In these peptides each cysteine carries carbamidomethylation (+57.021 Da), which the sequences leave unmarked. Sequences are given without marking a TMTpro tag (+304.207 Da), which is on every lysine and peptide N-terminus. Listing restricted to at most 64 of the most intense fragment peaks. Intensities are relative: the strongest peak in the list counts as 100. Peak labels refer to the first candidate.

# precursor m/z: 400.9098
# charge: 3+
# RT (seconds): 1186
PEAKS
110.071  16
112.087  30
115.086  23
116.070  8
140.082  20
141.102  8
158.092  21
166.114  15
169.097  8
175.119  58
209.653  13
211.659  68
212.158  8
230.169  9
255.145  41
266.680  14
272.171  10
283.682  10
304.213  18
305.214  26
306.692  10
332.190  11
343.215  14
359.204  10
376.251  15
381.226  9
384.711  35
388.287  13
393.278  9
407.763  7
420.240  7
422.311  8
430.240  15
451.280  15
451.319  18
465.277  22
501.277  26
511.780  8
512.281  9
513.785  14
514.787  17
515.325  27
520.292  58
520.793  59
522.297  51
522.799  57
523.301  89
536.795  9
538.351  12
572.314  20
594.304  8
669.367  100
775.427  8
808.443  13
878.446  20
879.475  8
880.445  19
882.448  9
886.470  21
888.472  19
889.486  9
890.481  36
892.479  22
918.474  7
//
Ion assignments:
175.119 y1+
272.171 y2+
359.204 y3+
430.240 y4+
501.277 y5+
572.314 y6+
669.367 y7+
376.251 b1+
266.680 b2++
465.277 b7++
158.092 y1-NH3+
255.145 y2-NH3+
808.443 y8-NH3+
515.325 b2-NH3+
306.692 b3-NH3++
112.087 imm(R-NH3)
305.214 cleaved tag
Likeliest peptide: ARPAAASPR (high, 99%)
Modified residues: only the fixed ones; Error: +1.4 ppm; Intensity explained: 33%; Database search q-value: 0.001; Source protein: LEM domain-containing protein 2 (LEMD2, Q8NC56); Residues: 76-84; Observed mass: 1199.708 Da

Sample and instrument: The material is from Homo sapiens. Cleavage enzyme: trypsin. The peptide ions were fragmented by HCD; the mass spectrometer was Orbitrap Exploris 480.